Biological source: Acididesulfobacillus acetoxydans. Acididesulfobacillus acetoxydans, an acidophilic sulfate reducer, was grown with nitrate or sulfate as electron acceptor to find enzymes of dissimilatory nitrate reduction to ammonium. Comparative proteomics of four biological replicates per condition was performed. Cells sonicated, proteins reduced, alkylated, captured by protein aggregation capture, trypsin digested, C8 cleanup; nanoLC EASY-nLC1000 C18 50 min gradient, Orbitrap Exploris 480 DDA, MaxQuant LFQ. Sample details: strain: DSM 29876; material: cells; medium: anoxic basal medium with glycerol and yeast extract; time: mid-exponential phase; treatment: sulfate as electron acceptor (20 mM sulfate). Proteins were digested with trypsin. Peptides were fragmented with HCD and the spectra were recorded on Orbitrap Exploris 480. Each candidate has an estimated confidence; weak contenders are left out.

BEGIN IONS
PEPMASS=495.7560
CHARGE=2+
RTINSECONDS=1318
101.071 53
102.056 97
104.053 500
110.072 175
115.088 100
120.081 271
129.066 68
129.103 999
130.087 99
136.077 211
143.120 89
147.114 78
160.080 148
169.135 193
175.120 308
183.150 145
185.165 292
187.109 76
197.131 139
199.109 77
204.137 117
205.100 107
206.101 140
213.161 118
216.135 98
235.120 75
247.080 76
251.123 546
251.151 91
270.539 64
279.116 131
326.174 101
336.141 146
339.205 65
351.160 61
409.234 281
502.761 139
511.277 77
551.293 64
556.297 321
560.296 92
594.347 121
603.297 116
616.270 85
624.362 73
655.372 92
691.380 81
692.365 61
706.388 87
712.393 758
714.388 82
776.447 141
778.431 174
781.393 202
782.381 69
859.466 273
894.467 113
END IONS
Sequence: MFGVFPHR (confidence 0.99)
Modified residues: none | Elemental formula: C47H67N13O9S | Precursor mass error: +7.0 ppm | Bonds covered: 6 of 7 | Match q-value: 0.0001 | Protein match: Homoserine O-acetyltransferase (metAA, A0A8S0VXQ6) | Protein's organism: Acididesulfobacillus acetoxydans
Ion assignments: 104.053 = Imm-M | 110.072 = Imm-H | 120.081 = Imm-F | 175.120 = y1 | 251.123 = a2 | 279.116 = b2 | 336.141 = b3 | 409.234 = y3 | 556.297 = y4 | 655.372 = y5 | 712.393 = y6 | 859.466 = y7